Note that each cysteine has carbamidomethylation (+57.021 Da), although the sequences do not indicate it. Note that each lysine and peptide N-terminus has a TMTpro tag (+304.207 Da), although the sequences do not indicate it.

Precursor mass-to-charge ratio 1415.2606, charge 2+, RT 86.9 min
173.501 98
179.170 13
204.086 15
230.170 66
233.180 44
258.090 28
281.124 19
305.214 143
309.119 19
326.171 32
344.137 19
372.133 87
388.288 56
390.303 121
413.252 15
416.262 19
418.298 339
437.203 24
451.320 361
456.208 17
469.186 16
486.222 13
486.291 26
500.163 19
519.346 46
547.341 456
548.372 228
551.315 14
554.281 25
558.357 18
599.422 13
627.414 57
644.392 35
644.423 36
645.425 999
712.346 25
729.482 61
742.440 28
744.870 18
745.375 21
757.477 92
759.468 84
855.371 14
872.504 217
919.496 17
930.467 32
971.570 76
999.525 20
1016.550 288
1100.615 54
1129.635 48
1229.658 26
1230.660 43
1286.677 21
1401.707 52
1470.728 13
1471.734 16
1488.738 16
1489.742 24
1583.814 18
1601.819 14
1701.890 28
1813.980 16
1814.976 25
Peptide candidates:
1. IEPIDVEEGDSIVLPCNPPK: very strong
PTMs: only the fixed ones
Molecular formula: C113[13C]14H207N25[15N]4O40S
Mass error: -2.1 ppm
Observed mass: 2828.507 Da
Annotation: 645.425 = y3+, 547.341 = b2+, 451.320 = y1+, 418.298 = b1+, 1016.550 = y6+, 548.372 = y2+, 872.504 = b5+, 305.214 = whole tag, 390.303 = a1+, 757.477 = b4+, 372.133 = int. PCN, 759.468 = y4+, 971.570 = b6+, 729.482 = a4+, 627.414 = y3-H2O+, 1100.615 = b7+, 1401.707 = b10+, 1129.635 = y7+, 519.346 = a2+, 644.392 = b3+, 326.171 = int. PID, 742.440 = y4-NH3+, 258.090 = int. PC, 1229.658 = b8+, 1814.976 = b14+ iso1, 554.281 = int. PIDVE, 1489.742 = b11+ iso1, 1286.677 = b9+, 999.525 = y6-NH3+, 1583.814 = b12-H2O+, 919.496 = y5+, 1471.734 = b11-H2O+ iso1, 1813.980 = b14+, 1488.738 = b11+, 469.186 = int. PCNP, 1601.819 = b12+, 1470.728 = b11-H2O+

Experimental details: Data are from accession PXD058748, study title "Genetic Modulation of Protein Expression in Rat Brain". This sample is of Rattus norvegicus origin. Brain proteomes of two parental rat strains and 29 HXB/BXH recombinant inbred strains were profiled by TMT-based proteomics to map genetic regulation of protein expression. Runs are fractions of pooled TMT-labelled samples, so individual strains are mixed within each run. Conditions of this sample: material: whole brain. Digestion of the proteins employed trypsin. Fragmentation by HCD; spectra measured on Orbitrap Fusion.